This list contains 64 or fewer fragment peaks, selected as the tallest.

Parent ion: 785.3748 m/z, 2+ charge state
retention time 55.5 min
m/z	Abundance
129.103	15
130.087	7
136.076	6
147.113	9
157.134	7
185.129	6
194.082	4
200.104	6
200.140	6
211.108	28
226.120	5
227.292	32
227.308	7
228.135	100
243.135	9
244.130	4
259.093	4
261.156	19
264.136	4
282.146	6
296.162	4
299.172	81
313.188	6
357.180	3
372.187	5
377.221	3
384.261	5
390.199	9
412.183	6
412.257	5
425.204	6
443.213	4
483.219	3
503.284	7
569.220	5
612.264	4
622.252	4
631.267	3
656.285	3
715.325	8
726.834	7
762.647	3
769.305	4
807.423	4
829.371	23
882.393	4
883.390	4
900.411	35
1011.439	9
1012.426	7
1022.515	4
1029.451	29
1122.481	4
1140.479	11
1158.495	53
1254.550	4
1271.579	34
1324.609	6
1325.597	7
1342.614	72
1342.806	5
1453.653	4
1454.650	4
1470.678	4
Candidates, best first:
- VQALEEANN[Ammonia-loss]DLENK (prob. 60%)
- VQALEEAN[Ammonia-loss]NDLENK (prob. 10%)
The doubt is over which residue is modified.
Precursor neutral mass: 1568.735 Da
Assignments, assuming the first:
ion	m/z
y1-H2O	129.103
y1-NH3	130.087
y1	147.113
AL-CO internal	157.134
AL internal	185.129
QA internal	200.104
a2	200.140
b2-NH3	211.108
b2	228.135
LE internal	243.135
y2-NH3	244.130
EE internal	259.093
y2	261.156
b3-NH3	282.146
b3	299.172
QAL internal	313.188
LEN internal	357.180
y3-H2O	372.187
a4	384.261
y3	390.199
b4	412.257
ALEE internal	443.213
y4	503.284
y6	715.325
y13-H2O(2+)	726.834
y7	829.371
y8-H2O	882.393
y8-NH3	883.390
y8	900.411
y9-H2O	1011.439
y9-NH3	1012.426
y9	1029.451
y10-H2O	1140.479
y10	1158.495
y11-NH3	1254.550
y11	1271.579
y12-H2O	1324.609
y12-NH3	1325.597
y12	1342.614
y13-NH3	1453.653
y13-NH3+i	1454.650
y13	1470.678

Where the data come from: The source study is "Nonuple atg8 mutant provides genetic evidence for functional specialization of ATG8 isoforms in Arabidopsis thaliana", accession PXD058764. Biological source: Arabidopsis thaliana. The sample: strain: Col-0; material: seedlings, 7-day-old; extract: streptavidin pull-down of biotinylated proteins, on-bead trypsin digest. The protein sample was treated with trypsin for digestion. The fragmentation method was HCD, and the measurements were made on Orbitrap Exploris 480.